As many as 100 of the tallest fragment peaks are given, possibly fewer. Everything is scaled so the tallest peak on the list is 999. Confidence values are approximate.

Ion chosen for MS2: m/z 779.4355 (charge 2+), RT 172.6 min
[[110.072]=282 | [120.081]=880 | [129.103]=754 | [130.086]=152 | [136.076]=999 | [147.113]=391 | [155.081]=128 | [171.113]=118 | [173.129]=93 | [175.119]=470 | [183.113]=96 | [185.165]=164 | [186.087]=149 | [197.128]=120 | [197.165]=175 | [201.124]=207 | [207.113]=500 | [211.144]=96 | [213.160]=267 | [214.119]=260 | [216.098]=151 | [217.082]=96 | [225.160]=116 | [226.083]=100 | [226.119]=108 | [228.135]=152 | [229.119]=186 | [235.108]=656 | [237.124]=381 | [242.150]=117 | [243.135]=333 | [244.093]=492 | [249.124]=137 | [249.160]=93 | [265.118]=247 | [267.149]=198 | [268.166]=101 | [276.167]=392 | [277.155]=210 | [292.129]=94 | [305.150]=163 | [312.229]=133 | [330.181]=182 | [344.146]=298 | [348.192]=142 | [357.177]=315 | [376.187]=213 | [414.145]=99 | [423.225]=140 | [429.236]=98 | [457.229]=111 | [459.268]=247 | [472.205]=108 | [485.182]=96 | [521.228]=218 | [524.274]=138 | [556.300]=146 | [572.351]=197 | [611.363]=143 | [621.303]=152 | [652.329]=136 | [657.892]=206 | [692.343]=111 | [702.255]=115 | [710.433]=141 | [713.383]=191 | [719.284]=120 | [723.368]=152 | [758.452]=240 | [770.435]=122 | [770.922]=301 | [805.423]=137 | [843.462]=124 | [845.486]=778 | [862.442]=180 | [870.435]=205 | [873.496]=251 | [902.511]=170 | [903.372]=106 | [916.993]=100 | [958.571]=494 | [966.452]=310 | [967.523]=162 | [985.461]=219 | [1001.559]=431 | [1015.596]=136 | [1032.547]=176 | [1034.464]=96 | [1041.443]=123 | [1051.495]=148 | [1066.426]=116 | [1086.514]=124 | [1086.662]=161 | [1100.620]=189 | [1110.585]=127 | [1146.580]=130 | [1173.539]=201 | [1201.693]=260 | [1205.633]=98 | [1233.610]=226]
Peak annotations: y1 (175.12); a2 (216.10); b2-H2O (226.08); b2 (244.09); b3 (357.18); y4 (459.27); b4 (472.21); y5 (572.35); y12^2 (657.89); b6 (713.38); y7 (758.45); parent-H2O^2 (770.44); parent-NH3^2 (770.92); y8 (845.49); y9 (958.57); y10 (1086.66); y11 (1201.69)
Suggested sequence: NELDKLSSVIGNIR
Confidence: secure
Modified residues: none
Molecular formula: C66H116N20O23
Error: +2.7 ppm
Intensity explained: 22%
Backbone bonds with an ion: 9 of 13
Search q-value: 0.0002
Taxon: Drosophila melanogaster
Neutral mass: 1556.856 Da
Probable second peptide in the scan: YAAC(nem)NAIGQM(ox)STDFAQTFEK, 3+, precursor 779.68. Ions: y1 (147.11); b2 (235.11); y3 (423.23); y4 (524.27); y5 (652.33); b6 (719.28); y6 (723.37); y7 (870.44); y8 (985.46); y9 (1086.51); y10 (1173.54)

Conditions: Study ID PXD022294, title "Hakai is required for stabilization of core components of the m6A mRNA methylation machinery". The sample derives from Drosophila melanogaster. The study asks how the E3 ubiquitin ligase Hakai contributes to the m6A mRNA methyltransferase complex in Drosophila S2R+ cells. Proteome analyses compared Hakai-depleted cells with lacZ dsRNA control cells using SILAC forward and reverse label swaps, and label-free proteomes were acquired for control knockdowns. Experimental condition: strain: S2R+; material: cells; genotype: control knockdown (lacZ dsRNA). Digestion: trypsin. Spectra were recorded on Q Exactive Plus using HCD fragmentation.